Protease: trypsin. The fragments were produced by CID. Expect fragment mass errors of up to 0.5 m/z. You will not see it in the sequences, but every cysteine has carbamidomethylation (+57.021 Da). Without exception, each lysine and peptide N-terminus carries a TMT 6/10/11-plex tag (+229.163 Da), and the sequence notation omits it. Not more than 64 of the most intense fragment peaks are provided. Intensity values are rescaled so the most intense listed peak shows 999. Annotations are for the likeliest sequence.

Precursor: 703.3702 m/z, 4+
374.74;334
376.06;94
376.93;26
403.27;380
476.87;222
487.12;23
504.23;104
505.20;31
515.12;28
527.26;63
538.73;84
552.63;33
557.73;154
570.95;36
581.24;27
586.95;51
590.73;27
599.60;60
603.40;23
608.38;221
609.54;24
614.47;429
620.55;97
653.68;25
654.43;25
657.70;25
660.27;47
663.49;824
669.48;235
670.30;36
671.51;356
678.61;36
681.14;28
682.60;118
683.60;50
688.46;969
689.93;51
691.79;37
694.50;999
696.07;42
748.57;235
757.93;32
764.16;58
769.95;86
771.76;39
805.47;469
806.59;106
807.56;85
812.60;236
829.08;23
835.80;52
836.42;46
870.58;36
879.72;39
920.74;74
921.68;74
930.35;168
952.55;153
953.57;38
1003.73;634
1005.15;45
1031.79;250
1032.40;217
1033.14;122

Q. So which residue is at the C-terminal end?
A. Lysine, i.e. K.

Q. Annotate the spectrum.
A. y1 at 376.06 | y2 at 504.23 | y4 at 748.57 | y4(2+) at 374.74 | y5 at 805.47 | y5(2+) at 403.27 | y6 at 952.55 | y6(2+) at 476.87 | b12(3+) at 538.73 | b13(3+) at 557.73 | b14(2+) at 879.72 | b15(2+) at 930.35 | b16(2+) at 1003.73 | b16(3+) at 669.48 | b17(2+) at 1032.40 | b17(3+) at 688.46 | b19(3+) at 769.95 | b20(3+) at 812.60 | b3-NH3 at 603.40 | b3 or b15(3+) at 620.55 | y1+i at 376.93 | y2+i at 505.20 | y5+i at 806.59 | y6+i at 953.57

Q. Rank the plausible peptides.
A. HRPHEVGSVQWAGSTFGPM(+15.99)QK (prob. 99%)

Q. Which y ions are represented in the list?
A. y1, y2, y4, y5 and y6.

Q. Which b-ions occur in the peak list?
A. b12, b13, b14, b15, b16, b17, b19 and b20.

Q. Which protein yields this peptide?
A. Beta-adducin (ADD2, P35612, Homo sapiens), residues 337 to 357 (other genes whose proteins hold it: 1).